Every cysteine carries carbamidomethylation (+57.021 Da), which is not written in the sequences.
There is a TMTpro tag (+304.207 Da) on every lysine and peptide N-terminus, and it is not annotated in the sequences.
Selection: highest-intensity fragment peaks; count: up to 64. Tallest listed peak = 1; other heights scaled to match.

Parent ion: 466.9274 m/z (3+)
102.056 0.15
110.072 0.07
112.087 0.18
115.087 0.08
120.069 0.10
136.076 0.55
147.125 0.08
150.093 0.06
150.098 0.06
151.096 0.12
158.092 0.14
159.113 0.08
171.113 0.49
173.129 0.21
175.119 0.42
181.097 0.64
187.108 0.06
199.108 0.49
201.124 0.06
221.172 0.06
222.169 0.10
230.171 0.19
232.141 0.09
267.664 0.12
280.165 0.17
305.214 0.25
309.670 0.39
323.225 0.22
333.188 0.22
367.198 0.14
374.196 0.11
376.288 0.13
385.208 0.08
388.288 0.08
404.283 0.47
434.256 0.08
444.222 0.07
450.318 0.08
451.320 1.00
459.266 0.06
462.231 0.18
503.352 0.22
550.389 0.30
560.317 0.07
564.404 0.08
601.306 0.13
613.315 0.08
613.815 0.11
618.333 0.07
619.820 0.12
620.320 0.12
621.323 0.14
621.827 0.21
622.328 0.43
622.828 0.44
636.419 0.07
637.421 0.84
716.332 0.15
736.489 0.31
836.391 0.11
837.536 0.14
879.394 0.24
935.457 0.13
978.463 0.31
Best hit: VVYDRETGR - 0.99
Modified residues: only the fixed ones; Error: +1.1 ppm; Bond coverage: 7 of 8; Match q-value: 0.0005
Ion assignments:
102.056 0.15 (imm(E))
110.072 0.07 (unknown)
112.087 0.18 (imm(R-NH3))
115.087 0.08 (unknown)
120.069 0.10 (unknown)
136.076 0.55 (imm(Y))
147.125 0.08 (unknown)
150.093 0.06 (unknown)
150.098 0.06 (unknown)
151.096 0.12 (unknown)
158.092 0.14 (y1-NH3)
159.113 0.08 (unknown)
171.113 0.49 (unknown)
173.129 0.21 (unknown)
175.119 0.42 (y1)
181.097 0.64 (unknown)
187.108 0.06 (unknown)
199.108 0.49 (unknown)
201.124 0.06 (unknown)
221.172 0.06 (unknown)
222.169 0.10 (unknown)
230.171 0.19 (unknown)
232.141 0.09 (y2)
267.664 0.12 (unknown)
280.165 0.17 (unknown)
305.214 0.25 (tag ion)
309.670 0.39 (y5^2+)
323.225 0.22 (unknown)
333.188 0.22 (y3)
367.198 0.14 (unknown)
374.196 0.11 (unknown)
376.288 0.13 (a1)
385.208 0.08 (unknown)
388.288 0.08 (unknown)
404.283 0.47 (b1)
434.256 0.08 (unknown)
444.222 0.07 (y4-H2O)
450.318 0.08 (unknown)
451.320 1.00 (unknown)
459.266 0.06 (unknown)
462.231 0.18 (y4)
503.352 0.22 (b2)
550.389 0.30 (unknown)
560.317 0.07 (unknown)
564.404 0.08 (unknown)
601.306 0.13 (y5-NH3)
613.315 0.08 (unknown)
613.815 0.11 (unknown)
618.333 0.07 (y5)
619.820 0.12 (unknown)
620.320 0.12 (unknown)
621.323 0.14 (unknown)
621.827 0.21 (unknown)
622.328 0.43 (unknown)
622.828 0.44 (unknown)
636.419 0.07 (unknown)
637.421 0.84 (unknown)
716.332 0.15 (y6-NH3)
736.489 0.31 (unknown)
836.391 0.11 (unknown)
837.536 0.14 (unknown)
879.394 0.24 (y7-NH3)
935.457 0.13 (unknown)
978.463 0.31 (y8-NH3)

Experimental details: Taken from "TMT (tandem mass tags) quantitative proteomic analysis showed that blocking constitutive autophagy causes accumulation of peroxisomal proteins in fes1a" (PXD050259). This sample is of Arabidopsis thaliana origin. Sample conditions: material: seedlings; medium: MS solid medium. The peptides result from digestion with trypsin. The fragmentation method was HCD, and the measurements were made on Q Exactive HF.